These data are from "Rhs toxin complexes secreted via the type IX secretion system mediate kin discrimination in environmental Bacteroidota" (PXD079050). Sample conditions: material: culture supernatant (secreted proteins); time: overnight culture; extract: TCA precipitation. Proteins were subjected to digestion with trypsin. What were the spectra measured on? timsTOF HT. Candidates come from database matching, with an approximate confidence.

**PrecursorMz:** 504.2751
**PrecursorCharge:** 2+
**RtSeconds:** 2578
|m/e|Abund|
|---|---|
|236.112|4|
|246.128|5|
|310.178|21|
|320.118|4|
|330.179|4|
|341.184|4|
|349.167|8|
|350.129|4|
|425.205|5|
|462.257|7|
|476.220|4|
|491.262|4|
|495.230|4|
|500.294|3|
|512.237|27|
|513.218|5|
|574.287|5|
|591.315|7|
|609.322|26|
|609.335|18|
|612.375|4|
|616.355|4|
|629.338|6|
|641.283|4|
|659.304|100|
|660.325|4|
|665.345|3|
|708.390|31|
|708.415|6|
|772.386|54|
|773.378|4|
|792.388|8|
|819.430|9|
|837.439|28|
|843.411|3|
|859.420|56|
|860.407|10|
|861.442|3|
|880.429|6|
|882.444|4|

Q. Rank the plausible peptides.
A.
* GLEVFLSDK	very strong, 99%

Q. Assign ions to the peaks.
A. 349.167 [y3] | 462.257 [y4] | 591.315 [y5-H2O] | 609.322 [y5] | 708.390 [y6] | 819.430 [y7-H2O] | 837.439 [y7] | 843.411 [b8-H2O] | 861.442 [b8]

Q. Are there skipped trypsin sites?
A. It has none.

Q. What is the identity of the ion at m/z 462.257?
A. You are looking at y4 at m/z 462.257, which corresponds to the last 4 residues (LSDK), charge 1+.

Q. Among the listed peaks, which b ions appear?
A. b8.